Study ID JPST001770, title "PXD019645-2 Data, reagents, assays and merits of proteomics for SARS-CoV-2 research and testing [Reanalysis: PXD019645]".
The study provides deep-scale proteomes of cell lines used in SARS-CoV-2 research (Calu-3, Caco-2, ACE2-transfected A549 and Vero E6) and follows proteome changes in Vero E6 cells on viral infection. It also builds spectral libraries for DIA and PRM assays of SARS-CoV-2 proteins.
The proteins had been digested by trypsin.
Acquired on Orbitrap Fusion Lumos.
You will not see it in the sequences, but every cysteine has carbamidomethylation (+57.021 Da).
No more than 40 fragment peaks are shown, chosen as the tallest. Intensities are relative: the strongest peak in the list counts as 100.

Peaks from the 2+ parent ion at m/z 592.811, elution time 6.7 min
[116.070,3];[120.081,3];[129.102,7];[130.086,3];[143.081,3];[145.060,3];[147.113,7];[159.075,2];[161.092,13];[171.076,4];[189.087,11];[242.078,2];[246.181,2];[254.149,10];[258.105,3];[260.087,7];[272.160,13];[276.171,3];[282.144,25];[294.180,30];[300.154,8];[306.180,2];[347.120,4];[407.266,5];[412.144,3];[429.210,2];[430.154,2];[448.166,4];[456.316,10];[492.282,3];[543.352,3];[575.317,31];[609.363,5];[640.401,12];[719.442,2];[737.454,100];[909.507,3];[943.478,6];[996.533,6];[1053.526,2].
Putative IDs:
1. TSSGDPPSPLVK (0.99)
Modified residues: none
Elemental formula: C51H85N13O19
Calculated monoisotopic mass: 1183.6085 Da
Matched intensity: 64%
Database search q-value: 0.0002
Observed mass: 1183.607 Da
Peak assignments:
[116.070,3] unassigned;[120.081,3] unassigned;[129.102,7] y1-H2O+;[130.086,3] y1-NH3+;[143.081,3] unassigned;[145.060,3] int SG;[147.113,7] y1+;[159.075,2] unassigned;[161.092,13] a2+;[171.076,4] b2-H2O+;[189.087,11] b2+;[242.078,2] int SGD-H2O;[246.181,2] y2+;[254.149,10] unassigned;[258.105,3] b3-H2O+;[260.087,7] int SGD;[272.160,13] unassigned;[276.171,3] unassigned;[282.144,25] int PPS;[294.180,30] unassigned;[300.154,8] unassigned;[306.180,2] unassigned;[347.120,4] int SSGD;[407.266,5] unassigned;[412.144,3] unassigned;[429.210,2] unassigned;[430.154,2] b5-H2O+;[448.166,4] b5+;[456.316,10] y4+;[492.282,3] int PPSPL;[543.352,3] y5+;[575.317,31] unassigned;[609.363,5] unassigned;[640.401,12] y6+;[719.442,2] y7-H2O+;[737.454,100] y7+;[909.507,3] y9+;[943.478,6] unassigned;[996.533,6] y10+;[1053.526,2] unassigned.